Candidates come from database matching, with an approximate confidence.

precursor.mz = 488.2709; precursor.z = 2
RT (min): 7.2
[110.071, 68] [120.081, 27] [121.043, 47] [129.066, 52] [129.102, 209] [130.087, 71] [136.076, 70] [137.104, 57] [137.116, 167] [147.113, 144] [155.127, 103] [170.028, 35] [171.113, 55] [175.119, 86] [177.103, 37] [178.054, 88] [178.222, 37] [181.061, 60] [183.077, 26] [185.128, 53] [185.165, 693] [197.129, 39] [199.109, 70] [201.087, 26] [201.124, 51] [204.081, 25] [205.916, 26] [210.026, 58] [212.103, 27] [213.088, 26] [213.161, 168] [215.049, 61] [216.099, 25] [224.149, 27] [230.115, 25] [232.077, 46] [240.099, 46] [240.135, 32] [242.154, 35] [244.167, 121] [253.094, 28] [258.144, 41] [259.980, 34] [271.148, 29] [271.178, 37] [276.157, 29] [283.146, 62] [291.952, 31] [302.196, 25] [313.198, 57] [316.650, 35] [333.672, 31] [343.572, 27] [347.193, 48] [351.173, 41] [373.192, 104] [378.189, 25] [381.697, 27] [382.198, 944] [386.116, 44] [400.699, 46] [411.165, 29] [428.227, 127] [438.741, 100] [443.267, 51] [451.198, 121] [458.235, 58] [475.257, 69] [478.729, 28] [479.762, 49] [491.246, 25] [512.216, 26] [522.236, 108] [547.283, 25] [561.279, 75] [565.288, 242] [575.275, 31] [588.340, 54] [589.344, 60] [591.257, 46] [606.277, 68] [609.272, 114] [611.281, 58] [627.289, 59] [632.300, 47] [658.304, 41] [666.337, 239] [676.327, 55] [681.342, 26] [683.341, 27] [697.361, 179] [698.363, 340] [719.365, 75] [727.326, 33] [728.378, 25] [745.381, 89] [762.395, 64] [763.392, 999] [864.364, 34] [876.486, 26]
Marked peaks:
imm H: 110.071
y1-H2O: 137.116
y1: 155.127
int(PT-CO): 171.113
a2: 185.165
int(PT): 199.109
b2: 213.161
y2-H2O: 224.149
int(HD): 253.094
y5++: 283.146
y3: 313.198
y6++: 333.672
y7-H2O++: 373.192
y7++: 382.198
int(HDAS): 411.165
y4: 428.227
y8++: 438.741
int(PTHD): 451.198
precursor-NH3++: 479.762
int(PTHDA): 522.236
y5-H2O: 547.283
y5: 565.288
int(PTHDAS): 609.272
y6: 666.337
y7-H2O: 745.381
y7: 763.392
y8: 876.486
Best candidate: VLPTHDASK(+8.01) - almost certain
Chemical formula: C36[13C]6H70N10[15N]2O14
Theoretical neutral mass: 974.5276 Da
Precursor mass error: -0.4 ppm
Share of listed intensity explained: 55%
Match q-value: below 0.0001
Species: Homo sapiens
Observed mass: 974.527 Da

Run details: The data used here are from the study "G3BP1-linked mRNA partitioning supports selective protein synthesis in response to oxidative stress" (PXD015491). Sample species: Homo sapiens. Experimental condition: strain: PC-3; material: cells; extract: streptavidin pull-down of APEX-biotinylated proteins; silac mix: light empty-vector APEX control and heavy APEX-G3BP1. The proteins had been digested by trypsin. The spectra come from Orbitrap Fusion Lumos, and fragmentation was by HCD.